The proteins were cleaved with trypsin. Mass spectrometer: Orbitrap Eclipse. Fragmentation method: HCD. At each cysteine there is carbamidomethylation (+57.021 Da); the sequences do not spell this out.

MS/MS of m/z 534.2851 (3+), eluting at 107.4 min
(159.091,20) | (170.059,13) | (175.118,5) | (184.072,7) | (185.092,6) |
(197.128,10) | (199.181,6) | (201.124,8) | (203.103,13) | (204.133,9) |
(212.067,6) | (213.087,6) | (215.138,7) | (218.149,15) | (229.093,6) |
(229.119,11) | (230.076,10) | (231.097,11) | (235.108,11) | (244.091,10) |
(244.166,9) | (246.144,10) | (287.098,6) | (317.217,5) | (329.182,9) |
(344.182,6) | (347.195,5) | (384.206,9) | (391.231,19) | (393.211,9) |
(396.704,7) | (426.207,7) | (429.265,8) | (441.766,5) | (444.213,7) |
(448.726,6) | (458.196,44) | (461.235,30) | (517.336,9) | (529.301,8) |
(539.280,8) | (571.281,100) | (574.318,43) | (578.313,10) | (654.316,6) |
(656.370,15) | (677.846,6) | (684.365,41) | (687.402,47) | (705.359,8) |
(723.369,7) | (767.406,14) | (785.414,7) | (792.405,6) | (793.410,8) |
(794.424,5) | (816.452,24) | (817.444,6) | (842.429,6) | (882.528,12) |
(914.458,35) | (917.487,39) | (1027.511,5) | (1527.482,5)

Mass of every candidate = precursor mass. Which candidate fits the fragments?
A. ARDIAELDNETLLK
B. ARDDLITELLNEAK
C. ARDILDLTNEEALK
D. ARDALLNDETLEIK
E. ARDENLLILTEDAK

Option B.

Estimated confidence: 99%
Labelled peaks: y(2) = 218.149, y(3) = 347.195, y(4) = 461.235, y(5) = 574.318, y(6) = 687.402, y(7) = 816.452, y(8) = 917.487, b(4) = 458.196, b(5) = 571.281, b(6) = 684.365, b(7) = 785.414, b(7)^2+ = 393.211, b(8) = 914.458, y(2)-NH3 = 201.124, y(3)-H2O = 329.182, y(4)-NH3 = 444.213, b(7)-H2O = 767.406, b(7)-H2O^2+ = 384.206, b(8)-H2O^2+ = 448.726, a(6) = 656.370, int. IT-H2O = 197.128, int. TE-CO = 203.103, int. TE-H2O = 213.087, int. IT = 215.138, int. DL = 229.119, int. TE = 231.097, int. NE = 244.091, int. ITE = 344.182